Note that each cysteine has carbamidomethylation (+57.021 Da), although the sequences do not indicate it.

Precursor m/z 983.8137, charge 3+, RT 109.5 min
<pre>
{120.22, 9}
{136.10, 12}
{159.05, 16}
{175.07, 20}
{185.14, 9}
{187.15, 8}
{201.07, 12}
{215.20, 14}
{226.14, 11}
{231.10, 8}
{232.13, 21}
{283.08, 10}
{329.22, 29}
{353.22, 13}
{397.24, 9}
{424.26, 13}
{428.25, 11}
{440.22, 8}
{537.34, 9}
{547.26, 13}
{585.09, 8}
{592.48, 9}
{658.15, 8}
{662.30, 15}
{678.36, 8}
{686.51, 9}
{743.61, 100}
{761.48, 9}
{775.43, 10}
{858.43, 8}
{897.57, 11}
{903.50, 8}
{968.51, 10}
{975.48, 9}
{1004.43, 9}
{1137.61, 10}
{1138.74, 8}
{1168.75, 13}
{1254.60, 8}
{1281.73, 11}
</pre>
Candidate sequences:
  AGLDDFEAGNTFLLPPTWTQLDSLDGR [90%]
Formula: C132H197N33O44 | Theoretical neutral mass: 2948.4192 Da | Mass error: +0.0 ppm | Backbone bonds with an ion: 9 of 26 | Organism: Mycolicibacterium smegmatis | Precursor neutral mass: 2948.419 Da
Fragment matches: [(159.05, "W immonium"), (175.07, "y1"), (215.20, "y2-NH3"), (231.10, "y4(2+)"), (232.13, "y2"), (329.22, "y3-H2O or a4"), (547.26, "y5"), (662.30, "y6"), (743.61, "y13(2+)"), (775.43, "y7"), (858.43, "b9-H2O"), (903.50, "y8"), (1004.43, "y9")]

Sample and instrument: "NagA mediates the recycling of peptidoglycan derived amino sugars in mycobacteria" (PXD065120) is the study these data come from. The sample was taken from Mycolicibacterium smegmatis. Protease: trypsin. Acquisition was done on Orbitrap Fusion. Fragment masses are of low resolution, good to about 0.5 m/z.